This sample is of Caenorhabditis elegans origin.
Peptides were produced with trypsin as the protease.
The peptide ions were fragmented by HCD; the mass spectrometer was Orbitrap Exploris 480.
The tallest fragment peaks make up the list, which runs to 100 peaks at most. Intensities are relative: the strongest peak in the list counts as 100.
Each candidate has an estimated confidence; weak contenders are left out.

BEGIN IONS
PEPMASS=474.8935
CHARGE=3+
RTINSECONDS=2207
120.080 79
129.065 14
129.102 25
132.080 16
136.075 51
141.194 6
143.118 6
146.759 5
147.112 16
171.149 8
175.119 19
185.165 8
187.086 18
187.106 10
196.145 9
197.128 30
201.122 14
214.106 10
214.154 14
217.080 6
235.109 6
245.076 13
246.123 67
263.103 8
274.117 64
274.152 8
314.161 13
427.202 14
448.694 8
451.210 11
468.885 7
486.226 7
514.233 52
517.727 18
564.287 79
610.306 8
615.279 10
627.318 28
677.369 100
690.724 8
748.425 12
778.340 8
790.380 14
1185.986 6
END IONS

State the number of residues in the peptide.
Its length is 11 residues.

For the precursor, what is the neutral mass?
Neutral mass = 3 × (m/z − 1.00728) = 1421.659 Da.

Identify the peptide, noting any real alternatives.
QIFDEYLSHDR (confidence 0.99)

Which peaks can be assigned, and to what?
175.119: y1+, 427.202: y3+, 214.106: y3++, 514.233: y4+, 627.318: y5+, 314.161: y5++, 790.380: y6+, 517.727: y8++, 451.210: y7-H2O++, 615.279: b5-H2O+, 778.340: b6-H2O+, 214.154: a2+, 468.885: prec-H2O+++, 120.080: F immonium, 136.075: Y immonium